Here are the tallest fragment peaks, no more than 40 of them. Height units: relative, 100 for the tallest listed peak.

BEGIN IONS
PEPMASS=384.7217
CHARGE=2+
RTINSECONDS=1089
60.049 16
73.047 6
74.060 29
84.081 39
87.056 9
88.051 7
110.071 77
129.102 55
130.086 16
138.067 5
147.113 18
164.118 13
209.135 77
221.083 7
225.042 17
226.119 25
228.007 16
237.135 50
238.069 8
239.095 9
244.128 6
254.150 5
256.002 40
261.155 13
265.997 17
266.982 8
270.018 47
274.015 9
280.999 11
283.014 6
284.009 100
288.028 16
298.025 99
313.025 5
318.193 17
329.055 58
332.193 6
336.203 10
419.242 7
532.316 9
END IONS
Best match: HVVTANK, probability 99%
Molecular formula: C33H57N11O10
Precursor error: -0.2 ppm
Cleavages seen: 5 of 6
Observed mass: 767.429 Da
Residues the ladder does not order: H1-V2
Peak labels: Imm-H 110.07, y1-H2O 129.10, b2 237.14, Imm-K-NH3 84.08, Imm-T 74.06, y1 147.11, b3-H2O 318.19, y1-NH3 130.09, y2 261.16, b3 336.20, Imm-N 87.06, b4-H2O 419.24, y3 332.19, y2-NH3 244.13

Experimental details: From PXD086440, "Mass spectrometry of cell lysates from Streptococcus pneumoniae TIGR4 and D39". Organisms in this study: Streptococcus pneumoniae TIGR4 and Streptococcus pneumoniae D39. Cell lysates of Streptococcus pneumoniae strains TIGR4, a TIGR4 prp deletion mutant and D39 were fractionated by size-exclusion chromatography to identify an unknown protease. Protein bands from SDS-PAGE of the collected fractions were excised and identified by LC-MS/MS. Digestion was done with trypsin. Tandem mass spectra were obtained on Q Exactive HF.